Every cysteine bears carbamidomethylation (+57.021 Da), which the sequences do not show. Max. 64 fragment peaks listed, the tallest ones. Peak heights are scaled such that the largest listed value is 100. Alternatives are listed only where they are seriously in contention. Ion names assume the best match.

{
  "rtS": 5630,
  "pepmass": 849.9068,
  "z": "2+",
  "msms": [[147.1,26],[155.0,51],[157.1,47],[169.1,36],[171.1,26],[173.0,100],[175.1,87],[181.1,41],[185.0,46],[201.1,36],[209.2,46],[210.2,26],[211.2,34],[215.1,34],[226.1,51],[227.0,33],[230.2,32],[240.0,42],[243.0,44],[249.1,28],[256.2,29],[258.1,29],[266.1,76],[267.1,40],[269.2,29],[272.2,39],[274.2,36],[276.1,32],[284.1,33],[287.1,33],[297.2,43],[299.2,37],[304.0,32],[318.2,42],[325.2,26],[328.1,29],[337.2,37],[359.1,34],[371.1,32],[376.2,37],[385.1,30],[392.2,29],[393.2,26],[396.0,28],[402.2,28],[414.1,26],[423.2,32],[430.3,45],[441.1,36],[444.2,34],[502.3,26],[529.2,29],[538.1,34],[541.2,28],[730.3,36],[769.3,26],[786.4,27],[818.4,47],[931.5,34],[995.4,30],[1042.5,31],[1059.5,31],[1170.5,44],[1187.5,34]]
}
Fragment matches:
175.1: y1
402.2: y3
818.4: y7
931.5: y8
1059.5: y9
1187.5: y10
173.0: b1
304.0: b2
157.1: y1-H2O
276.1: a2
What it could be:
1. (+43.01)-EMAHQQIGMEVLNR [65%]

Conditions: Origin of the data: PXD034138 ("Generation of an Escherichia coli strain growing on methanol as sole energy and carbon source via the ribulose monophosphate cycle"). Organism: Escherichia coli. The study compares the proteome of an ancestral methanol-dependent Escherichia coli strain (BW25113 ΔfrmA ΔtpiA expressing mdh, hps and phi) grown on methanol plus pyruvate with that of an evolved synthetic methylotroph grown on methanol alone. Five biological replicate cultures per strain were harvested at mid-exponential phase and analysed by label-free proteomics. Conditions of this sample: material: cells. Protein cleavage by trypsin. Note that the instrument was Orbitrap Fusion Lumos. Fragments were measured at unit resolution, so match them within 0.5 m/z.